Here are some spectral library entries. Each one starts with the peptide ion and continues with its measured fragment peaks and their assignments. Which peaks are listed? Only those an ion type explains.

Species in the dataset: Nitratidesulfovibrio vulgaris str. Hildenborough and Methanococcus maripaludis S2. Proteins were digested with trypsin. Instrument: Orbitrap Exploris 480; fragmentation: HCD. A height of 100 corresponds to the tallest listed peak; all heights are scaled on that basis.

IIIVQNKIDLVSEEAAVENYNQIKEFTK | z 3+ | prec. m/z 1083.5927
129.103	36	y1-18
130.087	9	y1-17
136.076	13	imm Y
147.113	24	y1
185.165	9	IV-28 internal
199.181	59	a2
213.160	9	IV internal
217.083	14	SE internal
227.176	100	b2
243.146	17	NK internal
248.161	25	y2
340.260	65	b3
341.218	9	IVQ internal
346.126	28	SEE internal
395.230	31	y3
417.161	15	SEEA internal
439.329	25	b4
524.273	31	y4
567.393	12	b5
575.862	14	b10(2+)
625.402	17	b11(2+)
642.834	20	y10(2+)
652.369	46	y5
668.911	10	b12(2+)
707.356	20	y11(2+)
724.434	18	b13-18(2+)
756.894	22	y12(2+)
765.454	20	y6
797.959	39	b14(2+)
827.928	14	y14(2+)
833.477	25	b15(2+)
869.001	9	b16(2+)
892.446	10	y15(2+)
893.513	12	y7
922.615	20	b8
970.506	11	y25(3+)
1007.561	33	y8
1008.203	24	y26(3+)
1031.556	77	b19-17(2+)
1037.647	24	b9
1106.554	9	y19(2+)
1150.726	28	b10
1164.079	15	y20(2+)
1170.613	28	y9
1220.618	18	y21(2+)
1249.797	47	b11
1284.664	55	y10
1341.691	21	y23(2+)
1395.706	10	y11-18
1397.216	20	y24-17(2+)
1397.707	42	y24-17(2+) isotope
1405.723	21	y24(2+)
1413.706	70	y11
1455.257	20	y25(2+)
1511.793	16	y26(2+)
1512.788	48	y12
1583.812	22	y13
1654.848	11	y14
How sure: 99%